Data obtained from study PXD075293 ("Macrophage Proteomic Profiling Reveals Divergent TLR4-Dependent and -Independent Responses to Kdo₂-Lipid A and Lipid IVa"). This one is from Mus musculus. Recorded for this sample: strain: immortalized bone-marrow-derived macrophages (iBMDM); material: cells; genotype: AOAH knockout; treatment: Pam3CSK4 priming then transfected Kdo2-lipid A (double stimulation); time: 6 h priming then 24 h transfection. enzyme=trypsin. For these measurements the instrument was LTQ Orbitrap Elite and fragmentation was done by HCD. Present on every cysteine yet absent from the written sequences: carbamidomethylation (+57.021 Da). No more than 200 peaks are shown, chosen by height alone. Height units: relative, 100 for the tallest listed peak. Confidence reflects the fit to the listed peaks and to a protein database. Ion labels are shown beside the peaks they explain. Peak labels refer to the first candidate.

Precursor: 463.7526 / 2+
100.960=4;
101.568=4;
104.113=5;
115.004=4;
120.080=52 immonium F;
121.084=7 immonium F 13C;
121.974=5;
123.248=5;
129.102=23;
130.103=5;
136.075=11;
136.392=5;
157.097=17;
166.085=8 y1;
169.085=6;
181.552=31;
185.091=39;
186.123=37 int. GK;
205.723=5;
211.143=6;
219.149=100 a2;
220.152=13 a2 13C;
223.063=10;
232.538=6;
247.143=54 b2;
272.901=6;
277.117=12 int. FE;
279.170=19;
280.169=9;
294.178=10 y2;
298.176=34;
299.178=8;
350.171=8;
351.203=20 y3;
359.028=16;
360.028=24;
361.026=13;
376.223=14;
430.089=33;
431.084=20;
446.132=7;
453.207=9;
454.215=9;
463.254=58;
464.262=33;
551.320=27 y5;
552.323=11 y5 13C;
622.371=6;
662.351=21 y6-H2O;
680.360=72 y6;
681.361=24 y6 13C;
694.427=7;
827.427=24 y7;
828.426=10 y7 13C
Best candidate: VFESIGKF
Match confidence: 0.99
PTMs: none
Formula: C45H67N9O12
Precursor mass error: -0.3 ppm
Share of listed intensity explained: 49%
Measured neutral mass: 925.491 Da
Cleavage: one end was not made by the enzyme
Residues whose order the peaks leave open: S4-I5